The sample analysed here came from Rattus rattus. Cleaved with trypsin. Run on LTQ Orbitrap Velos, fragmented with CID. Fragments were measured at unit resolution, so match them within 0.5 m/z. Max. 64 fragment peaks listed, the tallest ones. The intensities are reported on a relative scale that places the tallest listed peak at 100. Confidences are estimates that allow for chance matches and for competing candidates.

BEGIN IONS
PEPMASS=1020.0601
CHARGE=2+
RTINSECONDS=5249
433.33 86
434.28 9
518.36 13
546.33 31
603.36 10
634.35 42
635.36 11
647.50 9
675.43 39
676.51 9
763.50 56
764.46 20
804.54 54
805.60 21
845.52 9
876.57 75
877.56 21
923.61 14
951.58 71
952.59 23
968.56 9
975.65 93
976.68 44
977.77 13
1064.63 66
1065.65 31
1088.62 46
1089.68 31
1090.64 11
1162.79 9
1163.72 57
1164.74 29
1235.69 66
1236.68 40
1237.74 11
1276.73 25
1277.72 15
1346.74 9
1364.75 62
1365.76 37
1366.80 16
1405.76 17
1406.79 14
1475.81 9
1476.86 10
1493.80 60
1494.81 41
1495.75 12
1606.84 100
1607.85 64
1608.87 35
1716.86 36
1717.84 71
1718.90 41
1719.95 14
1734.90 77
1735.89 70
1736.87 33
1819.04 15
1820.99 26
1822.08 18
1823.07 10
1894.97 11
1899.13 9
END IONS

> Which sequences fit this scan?
(+304.21)-QLEEFIVIEC(+57.02)SIVR
ID confidence: confident, 99%

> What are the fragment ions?
b1 (433.33), b1 iso1 (434.28), a2 (518.36), b2 (546.33), y5 (634.35), y5 iso1 (635.36), a3 (647.50), b3 (675.43), b3 iso1 (676.51), y6 (763.50), y6 iso1 (764.46), b4 (804.54), b4 iso1 (805.60), y7 (876.57), y7 iso1 (877.56), a5 (923.61), b5 (951.58), b5 iso1 (952.59), y8 (975.65), y8 iso1 (976.68), b6 (1064.63), b6 iso1 (1065.65), y9 (1088.62), y9 iso1 (1089.68), b7 (1163.72), b7 iso1 (1164.74), y10 (1235.69), y10 iso1 (1236.68), b8 (1276.73), b8 iso1 (1277.72), y11-18 (1346.74), y11 (1364.75), y11 iso1 (1365.76), b9 (1405.76), b9 iso1 (1406.79), y12-18 (1475.81), y12-17 (1476.86), y12 (1493.80), y12 iso1 (1494.81), y13 (1606.84), y13 iso1 (1607.85)